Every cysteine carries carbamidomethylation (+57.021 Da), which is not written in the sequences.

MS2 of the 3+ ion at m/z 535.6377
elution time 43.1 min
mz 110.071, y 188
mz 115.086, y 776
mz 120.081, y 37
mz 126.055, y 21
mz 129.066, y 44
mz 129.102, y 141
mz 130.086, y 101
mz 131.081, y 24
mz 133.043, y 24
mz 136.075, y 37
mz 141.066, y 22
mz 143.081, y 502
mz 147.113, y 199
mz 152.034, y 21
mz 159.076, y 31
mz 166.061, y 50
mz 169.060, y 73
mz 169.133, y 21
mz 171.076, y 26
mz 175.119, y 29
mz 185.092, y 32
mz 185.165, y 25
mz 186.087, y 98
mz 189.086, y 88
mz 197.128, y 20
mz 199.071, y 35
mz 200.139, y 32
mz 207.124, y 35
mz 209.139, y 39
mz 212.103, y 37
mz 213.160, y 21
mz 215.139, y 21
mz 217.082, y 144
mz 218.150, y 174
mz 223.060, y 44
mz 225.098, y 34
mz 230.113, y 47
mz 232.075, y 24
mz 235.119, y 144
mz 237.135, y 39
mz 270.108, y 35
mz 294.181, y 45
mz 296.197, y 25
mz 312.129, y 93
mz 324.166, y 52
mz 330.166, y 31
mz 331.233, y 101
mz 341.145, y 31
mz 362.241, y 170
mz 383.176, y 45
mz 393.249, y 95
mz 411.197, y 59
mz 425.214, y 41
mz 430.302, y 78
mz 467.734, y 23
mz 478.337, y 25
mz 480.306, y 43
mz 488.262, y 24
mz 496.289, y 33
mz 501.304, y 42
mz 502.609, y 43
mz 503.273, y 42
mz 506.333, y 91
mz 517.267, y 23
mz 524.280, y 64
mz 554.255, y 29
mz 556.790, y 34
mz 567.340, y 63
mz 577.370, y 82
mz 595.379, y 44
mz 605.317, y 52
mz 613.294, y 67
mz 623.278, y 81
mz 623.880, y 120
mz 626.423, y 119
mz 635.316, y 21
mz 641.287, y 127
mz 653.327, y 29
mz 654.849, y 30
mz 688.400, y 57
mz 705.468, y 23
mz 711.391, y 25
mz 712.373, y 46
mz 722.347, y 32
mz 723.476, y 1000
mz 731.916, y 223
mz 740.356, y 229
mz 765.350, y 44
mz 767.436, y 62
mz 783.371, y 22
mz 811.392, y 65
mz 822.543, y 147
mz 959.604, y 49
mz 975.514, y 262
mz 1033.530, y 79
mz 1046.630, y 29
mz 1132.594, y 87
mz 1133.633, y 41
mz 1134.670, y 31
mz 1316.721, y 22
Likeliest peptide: AASELSSHVPPVVLAK 0.99
Theoretical neutral mass: 1603.8934 Da
Precursor error: -1.3 ppm
Precursor neutral mass: 1603.891 Da
Residues whose order the peaks leave open: P11-V12
Fragment ions:
- 110.071: imm H
- 115.086: a2
- 129.102: y1-18
- 130.086: y1-17
- 131.081: int. AS-28
- 141.066: int. AS-18
- 143.081: b2
- 147.113: y1
- 159.076: int. AS
- 169.133: int. VP-28
- 185.165: int. VL-28
- 189.086: int. SE-28
- 197.128: int. VP
- 199.071: int. SE-18
- 200.139: y2-18
- 209.139: int. HV-28
- 212.103: b3-18
- 213.160: int. VL
- 217.082: int. SE
- 218.150: y2
- 225.098: int. SH
- 230.113: b3
- 237.135: int. HV
- 294.181: int. VPP
- 296.197: int. PVV
- 312.129: int. SSH
- 324.166: int. SHV
- 330.166: int. SEL
- 331.233: y3
- 341.145: b4-18
- 362.241: y7^2
- 383.176: b8-18^2
- 393.249: int. VPPV
- 411.197: int. SSHV
- 425.214: int. LSSH
- 430.302: y4
- 480.306: y9^2
- 506.333: int. PPVVL
- 567.340: y11^2
- 577.370: int. PPVVLA
- 623.880: y12^2
- 626.423: y6
- 688.400: y13^2
- 723.476: y7
- 731.916: y14^2
- 765.350: b8-18
- 767.436: y15^2
- 822.543: y8
- 959.604: y9
- 1046.630: y10

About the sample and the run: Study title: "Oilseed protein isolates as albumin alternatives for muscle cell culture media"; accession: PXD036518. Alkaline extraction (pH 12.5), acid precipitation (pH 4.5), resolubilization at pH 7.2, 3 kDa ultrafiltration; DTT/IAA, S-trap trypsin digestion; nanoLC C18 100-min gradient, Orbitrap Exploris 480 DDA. The sample: organism: Brassica napus; material: rapeseed protein isolate; extract: alkaline extraction, acid precipitation, soluble at pH 7.2, ultrafiltration 3 kDa. Protease for the digest: trypsin. Instrument: Orbitrap Exploris 480; fragmentation: HCD.